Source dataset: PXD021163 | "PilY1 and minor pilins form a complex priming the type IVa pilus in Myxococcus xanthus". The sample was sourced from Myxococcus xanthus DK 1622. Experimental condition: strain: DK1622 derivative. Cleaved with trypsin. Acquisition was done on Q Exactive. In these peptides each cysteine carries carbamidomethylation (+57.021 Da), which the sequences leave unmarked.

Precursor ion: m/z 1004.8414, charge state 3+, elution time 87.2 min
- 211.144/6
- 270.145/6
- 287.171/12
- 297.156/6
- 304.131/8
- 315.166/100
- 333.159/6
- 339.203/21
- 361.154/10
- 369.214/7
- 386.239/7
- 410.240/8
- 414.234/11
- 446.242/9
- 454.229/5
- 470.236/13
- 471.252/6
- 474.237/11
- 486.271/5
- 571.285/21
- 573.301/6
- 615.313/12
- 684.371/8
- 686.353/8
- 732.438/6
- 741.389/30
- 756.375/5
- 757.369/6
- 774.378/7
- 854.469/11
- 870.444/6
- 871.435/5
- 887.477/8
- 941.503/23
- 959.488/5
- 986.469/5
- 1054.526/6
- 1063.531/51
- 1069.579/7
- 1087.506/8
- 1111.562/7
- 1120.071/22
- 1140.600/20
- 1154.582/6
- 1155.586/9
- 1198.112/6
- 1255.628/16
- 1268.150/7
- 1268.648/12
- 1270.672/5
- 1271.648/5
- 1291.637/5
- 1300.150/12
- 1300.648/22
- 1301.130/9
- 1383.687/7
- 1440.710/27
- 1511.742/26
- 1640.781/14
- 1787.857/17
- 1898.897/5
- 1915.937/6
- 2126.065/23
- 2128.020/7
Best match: SNLVGM[Oxidation]GVLPLQFEAGQDAQSLGLTGHEK
Certainty: 99%
Calculated mass: 3011.5022 Da; Precursor mass error: +0.0 ppm; Cleavages seen: 21 of 28; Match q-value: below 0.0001; Precursor neutral mass: 3011.502 Da; Order not fixed by the main ion series: S1-L3, G7-V8, P10-L11, G26-K29
Assignments: 470.236 y4+, 571.285 y5+ +T, 684.371 y6+ +L, 741.389 y7+ +G, 854.469 y8+ +L, 941.503 y9+ +S, 1069.579 y10+ +Q, 1140.600 y11+ +A, 1255.628 y12+ +D, 1383.687 y13+ +Q, 1440.710 y14+ +G, 1511.742 y15+ +A, 756.375 y15++, 1640.781 y16+ +E, 1787.857 y17+ +F, 1915.937 y18+ +Q, 2126.065 y20+ +PL, 1063.531 y20++, 1120.071 y21++ +L, 1198.112 y23++ +GV, 1271.648 y24++ +M[Oxidation], 1300.150 y25++ +G, 315.166 b3+ +SNL, 414.234 b4+ +V, 471.252 b5+ +G, 774.378 b8+ +M[Oxidation]GV, 887.477 b9+ +L, 1898.897 y18-NH3+, 1054.526 y20-H2O++, 1111.562 y21-NH3++, 1268.150 y25-CH4SO++, 1291.637 y25-NH3++, 297.156 b3-H2O+, 454.229 b5-NH3+, 757.369 b8-NH3+, 870.444 b9-NH3+, 287.171 a3+, 386.239 a4+, 211.144 LP internal, 304.131 VGM[Oxidation] internal, 339.203 PLQ internal, 361.154 VGM[Oxidation]G internal, 486.271 PLQF internal, 615.313 PLQFE internal, 686.353 PLQFEA internal, 1268.648 y25-CH4SO++ isotope, 1300.648 y25++ isotope